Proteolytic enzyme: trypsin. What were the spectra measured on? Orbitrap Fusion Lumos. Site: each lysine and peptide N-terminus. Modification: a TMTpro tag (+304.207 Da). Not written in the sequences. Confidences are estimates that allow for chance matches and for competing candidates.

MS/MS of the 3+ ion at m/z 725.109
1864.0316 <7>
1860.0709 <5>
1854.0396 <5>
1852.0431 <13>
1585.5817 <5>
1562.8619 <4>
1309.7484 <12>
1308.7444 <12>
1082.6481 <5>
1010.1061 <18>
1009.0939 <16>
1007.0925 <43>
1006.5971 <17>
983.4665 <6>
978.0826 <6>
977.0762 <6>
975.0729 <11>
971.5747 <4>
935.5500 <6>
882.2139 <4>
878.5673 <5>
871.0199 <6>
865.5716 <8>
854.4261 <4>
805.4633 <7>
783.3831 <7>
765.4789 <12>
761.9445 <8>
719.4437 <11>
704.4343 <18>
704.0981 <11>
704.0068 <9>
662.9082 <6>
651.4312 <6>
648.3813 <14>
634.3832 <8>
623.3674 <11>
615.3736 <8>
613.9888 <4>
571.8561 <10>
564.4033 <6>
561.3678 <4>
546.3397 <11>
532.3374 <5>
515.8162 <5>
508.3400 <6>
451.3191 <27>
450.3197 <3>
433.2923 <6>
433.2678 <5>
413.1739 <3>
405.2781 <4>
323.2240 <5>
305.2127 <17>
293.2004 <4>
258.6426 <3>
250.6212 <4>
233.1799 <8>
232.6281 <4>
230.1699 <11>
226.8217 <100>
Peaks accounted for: tag ion = 305.2127, a1 = 405.2781, b1 = 433.2678, b2^2+ = 433.2923, y1 = 451.3191, b4^2+ = 546.3397, y2 = 564.4033, b6^2+ = 648.3813, y3 = 651.4312, precursor-NH3^3+ = 719.4437, b8^2+ = 761.9445, y4 = 765.4789, b9^2+ = 805.4633, b2 = 865.5716, y10^2+ = 871.0199, y5 = 878.5673, y7 = 1082.6481, y9 = 1308.7444, y9 13C = 1309.7484
Best hit: QKPEGFINSLK
Chance of being right: 0.99
PTMs: only the fixed ones | Protein match: ABC-type daunorubicin resistance ATP-binding protein (drrA, Q6MHF8) | Location: 18-28 | Neutral mass: 2172.305 Da | Termini: one end was not made by the enzyme